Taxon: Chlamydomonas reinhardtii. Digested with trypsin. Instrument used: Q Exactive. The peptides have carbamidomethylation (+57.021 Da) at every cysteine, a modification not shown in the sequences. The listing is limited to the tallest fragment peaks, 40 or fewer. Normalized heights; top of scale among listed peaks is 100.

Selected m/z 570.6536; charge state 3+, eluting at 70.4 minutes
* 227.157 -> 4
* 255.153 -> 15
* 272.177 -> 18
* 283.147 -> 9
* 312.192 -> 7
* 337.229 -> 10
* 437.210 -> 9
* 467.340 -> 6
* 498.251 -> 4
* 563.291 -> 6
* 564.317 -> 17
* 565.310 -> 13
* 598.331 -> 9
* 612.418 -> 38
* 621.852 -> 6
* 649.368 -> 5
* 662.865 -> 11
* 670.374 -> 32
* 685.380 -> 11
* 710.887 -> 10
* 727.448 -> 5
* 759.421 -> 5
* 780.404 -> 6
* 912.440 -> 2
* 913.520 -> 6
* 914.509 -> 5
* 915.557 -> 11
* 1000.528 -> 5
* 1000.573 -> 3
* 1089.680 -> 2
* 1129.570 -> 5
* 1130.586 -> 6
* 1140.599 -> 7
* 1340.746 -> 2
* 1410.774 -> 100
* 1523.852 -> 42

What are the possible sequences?
WLAPLESWDKRPLV
P(correct): 99%

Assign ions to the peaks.
272.177 a2; 565.310 y9^2; 612.418 y5; 621.852 y10^2; 670.374 y11^2; 727.448 y6; 913.520 y7; 1000.573 y8; 1410.774 y12; 1523.852 y13

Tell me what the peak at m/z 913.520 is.
m/z 913.520 represents y7, namely the last 7 residues (WDKRPLV), charge 1+.

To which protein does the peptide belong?
NADH dehydrogenase [ubiquinone] 1 alpha subcomplex subunit 13 (CHLRE_16g664600v5, Q6UP32), residues 129 to 142.

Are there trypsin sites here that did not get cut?
Missed cleavages: 1; C-terminal to K10.